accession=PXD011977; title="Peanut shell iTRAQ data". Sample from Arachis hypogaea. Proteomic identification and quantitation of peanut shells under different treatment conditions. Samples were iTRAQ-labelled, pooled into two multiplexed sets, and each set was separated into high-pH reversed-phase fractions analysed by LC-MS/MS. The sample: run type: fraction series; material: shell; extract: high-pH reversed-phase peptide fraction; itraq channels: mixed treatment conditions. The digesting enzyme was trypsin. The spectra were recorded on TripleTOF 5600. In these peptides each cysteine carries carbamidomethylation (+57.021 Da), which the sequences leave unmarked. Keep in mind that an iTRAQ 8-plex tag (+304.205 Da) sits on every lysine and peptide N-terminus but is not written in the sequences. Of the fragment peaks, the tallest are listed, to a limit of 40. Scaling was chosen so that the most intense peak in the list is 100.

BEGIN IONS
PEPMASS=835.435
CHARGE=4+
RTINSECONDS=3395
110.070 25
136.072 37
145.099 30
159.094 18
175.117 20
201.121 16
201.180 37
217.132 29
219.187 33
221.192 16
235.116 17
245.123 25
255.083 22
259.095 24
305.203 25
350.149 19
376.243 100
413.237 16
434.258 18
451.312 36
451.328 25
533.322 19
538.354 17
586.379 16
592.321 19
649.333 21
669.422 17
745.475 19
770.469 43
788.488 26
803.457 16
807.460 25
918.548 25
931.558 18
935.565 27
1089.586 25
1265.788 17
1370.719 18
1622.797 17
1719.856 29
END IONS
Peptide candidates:
1) APITTFIVEPFVPHDQEFYLSIVSER: very likely, 90%
Modifications: only the fixed ones | Theoretical neutral mass: 3337.7541 Da | Matched intensity: 37% | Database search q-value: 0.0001 | Neutral mass: 3337.711 Da | Residues whose order the peaks leave open: P2-I3, I7-V12, H14-D15, Q16-Y19, L20-E25
Fragment annotation: 110.070 = immonium H; 175.117 = y(1); 350.149 = internal PHD; 376.243 = b(1); 586.379 = b(3); 669.422 = b(4)-H2O; 770.469 = b(5)-H2O; 788.488 = b(5); 803.457 = y(7); 935.565 = b(6); 1370.719 = y(11); 1622.797 = y(13); 1719.856 = y(14)